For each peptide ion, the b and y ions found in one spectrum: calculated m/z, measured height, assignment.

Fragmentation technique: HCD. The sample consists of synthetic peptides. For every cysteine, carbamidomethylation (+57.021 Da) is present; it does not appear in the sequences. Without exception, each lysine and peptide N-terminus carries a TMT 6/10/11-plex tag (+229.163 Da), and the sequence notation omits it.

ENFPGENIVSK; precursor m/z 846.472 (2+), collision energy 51
359.213: 999 [b1]
376.276: 140 [y1]
463.308: 190 [y2]
473.256: 709 [b2]
562.376: 70 [y3]
620.324: 170 [b3]
675.460: 10 [y4]
717.377: 20 [b4]
774.398: 40 [b5]
903.441: 30 [b6]
1017.484: 20 [b7]

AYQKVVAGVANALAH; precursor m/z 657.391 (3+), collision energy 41
156.077: 999 [y1]
227.114: 300 [y2]
301.207: 70 [b1]
340.198: 40 [y3]
411.235: 10 [y4]
464.271: 40 [b2]
475.297: 160 [b4++]
524.831: 250 [b5++]
574.366: 300 [b6++]
592.329: 40 [b3]
609.884: 210 [b7++]
638.395: 669 [b8++]
687.929: 390 [b9++]
723.448: 300 [b10++]
780.469: 470 [b11++]
815.988: 140 [b12++]
949.587: 30 [b4]
1048.656: 30 [b5]
1147.724: 30 [b6]
1218.761: 20 [b7]
1275.782: 20 [b8]
1374.851: 10 [b9]

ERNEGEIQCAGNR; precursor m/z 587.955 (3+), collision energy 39
175.119: 629 [y1]
258.161: 210 [b2++]
315.182: 120 [b3++]
346.183: 200 [y3]
353.158: 40 [y6++]
359.213: 60 [b1]
379.703: 260 [b4++]
408.214: 200 [b5++]
417.220: 430 [y4]
472.735: 999 [b6++]
529.277: 410 [b7++]
577.251: 749 [y5]
593.307: 629 [b8++]
673.322: 300 [b9++]
702.326: 140 [y12++]
705.310: 699 [y6]
708.841: 160 [b10++]
737.351: 290 [b11++]
794.373: 300 [b12++]
815.421: 70 [b5]
818.394: 330 [y7]
944.464: 190 [b6]
1004.458: 210 [y9]
1057.548: 80 [b7]
1133.500: 50 [y10]

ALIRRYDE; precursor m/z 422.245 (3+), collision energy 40
148.060: 120 [y1]
263.087: 60 [y2]
301.207: 849 [b1]
342.242: 140 [b4++]
414.291: 999 [b2]
420.292: 50 [b5++]
482.764: 80 [y7++]
501.824: 50 [b6++]
527.375: 170 [b3]
582.252: 80 [y4]
683.477: 60 [b4]

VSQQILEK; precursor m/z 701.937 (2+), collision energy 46
329.239: 939 [b1]
376.276: 649 [y1]
416.271: 609 [b2]
505.318: 410 [y2]
544.329: 779 [b3]
618.402: 410 [y3]
672.388: 999 [b4]
731.486: 160 [y4]
785.472: 220 [b5]
859.545: 20 [y5]
898.556: 70 [b6]
1027.599: 20 [b7]
1074.636: 30 [y7]

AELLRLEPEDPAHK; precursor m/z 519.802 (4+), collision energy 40
257.171: 709 [y2++]
292.690: 140 [y3++]
301.207: 40 [b1]
341.216: 170 [y4++]
376.276: 669 [y1]
398.729: 20 [y5++]
406.763: 80 [b5++]
430.250: 90 [b2]
463.305: 40 [b6++]
511.777: 20 [y7++]
513.335: 400 [y2]
527.827: 310 [b7++]
543.334: 110 [b3]
576.353: 50 [b8++]
584.372: 130 [y3]
640.874: 190 [b9++]
656.418: 50 [b4]
681.424: 40 [y4]
698.388: 999 [b10++]
746.914: 60 [b11++]
782.433: 50 [b12++]
1054.646: 20 [b7]
1395.768: 20 [b10]

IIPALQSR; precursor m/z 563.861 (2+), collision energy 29
175.119: 200 [y1]
262.151: 20 [y2]
343.254: 619 [b1]
456.338: 789 [b2]
574.331: 30 [y5]
624.428: 320 [b4]
671.383: 999 [y6]
737.512: 290 [b5]
784.468: 559 [y7]
865.571: 200 [b6]
952.603: 140 [b7]

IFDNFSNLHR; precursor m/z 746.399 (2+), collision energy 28
175.119: 749 [y1]
343.254: 624 [b1]
605.350: 999 [b3]
887.448: 624 [y7]
1149.544: 375 [y9]
1180.620: 250 [b8]
1317.679: 250 [b9]

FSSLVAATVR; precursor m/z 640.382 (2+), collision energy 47
175.119: 819 [y1]
274.187: 130 [y2]
365.235: 10 [y7++]
375.235: 60 [y3]
377.239: 310 [b1]
446.272: 80 [y4]
464.271: 210 [b2]
517.309: 80 [y5]
551.303: 649 [b3]
616.378: 70 [y6]
664.387: 999 [b4]
729.462: 40 [y7]
763.455: 549 [b5]
816.494: 60 [y8]
834.492: 310 [b6]
903.526: 120 [y9]
905.529: 90 [b7]
1006.577: 20 [b8]

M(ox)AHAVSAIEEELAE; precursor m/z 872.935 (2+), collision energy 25
219.098: 20 [y2]
332.182: 20 [y3]
448.243: 30 [b2]
457.242: 40 [b7++]
461.224: 10 [y4]
513.784: 50 [b8++]
578.305: 110 [b9++]
585.302: 20 [b3]
642.826: 190 [b10++]
656.339: 20 [b4]
707.348: 999 [b11++]
719.309: 10 [y6]
755.407: 50 [b5]
763.890: 490 [b12++]
799.408: 290 [b13++]
842.439: 20 [b6]
913.476: 30 [b7]
1026.560: 60 [b8]
1155.603: 20 [b9]
1284.646: 10 [b10]

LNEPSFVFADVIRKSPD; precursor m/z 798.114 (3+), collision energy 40
231.098: 260 [y2]
318.130: 70 [y3]
343.254: 709 [b1]
416.248: 40 [y5++]
457.297: 639 [b2]
472.790: 60 [y6++]
522.324: 999 [y7++]
579.838: 70 [y8++]
586.340: 959 [b3]
615.356: 60 [y9++]
675.387: 210 [y4]
683.393: 80 [b4]
688.890: 110 [y10++]
738.425: 50 [y11++]
770.425: 390 [b5]
811.959: 40 [y12++]
831.489: 50 [y5]
855.475: 40 [y13++]
859.477: 60 [b13++]
904.001: 390 [y14++]
917.493: 470 [b6]
944.573: 30 [y6]
968.523: 40 [y15++]
1016.561: 240 [b7]
1025.544: 100 [y16++]
1043.641: 170 [y7]
1158.668: 60 [y8]
1163.630: 50 [b8]
1229.705: 120 [y9]
1349.694: 150 [b10]
1376.774: 150 [y10]
1475.842: 70 [y11]
1622.910: 20 [y12]
1806.995: 70 [y14]